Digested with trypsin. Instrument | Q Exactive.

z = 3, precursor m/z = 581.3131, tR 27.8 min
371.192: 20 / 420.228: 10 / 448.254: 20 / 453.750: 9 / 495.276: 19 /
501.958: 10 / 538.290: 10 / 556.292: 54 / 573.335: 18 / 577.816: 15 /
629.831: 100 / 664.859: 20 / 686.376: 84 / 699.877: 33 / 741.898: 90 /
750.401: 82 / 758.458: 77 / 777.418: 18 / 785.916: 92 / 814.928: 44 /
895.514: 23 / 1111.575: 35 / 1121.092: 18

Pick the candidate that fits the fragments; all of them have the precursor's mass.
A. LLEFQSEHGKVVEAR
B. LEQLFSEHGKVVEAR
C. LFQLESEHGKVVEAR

B: LEQLFSEHGKVVEAR.

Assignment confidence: 0.99
Matched peaks: 371.192 = b(3); 448.254 = y(8) 2+; 556.292 = y(10) 2+; 573.335 = y(5); 629.831 = y(11) 2+; 686.376 = y(12) 2+; 741.898 = y(13)-NH3 2+; 750.401 = y(13) 2+; 758.458 = y(7); 814.928 = y(14) 2+; 895.514 = y(8); 1111.575 = y(10)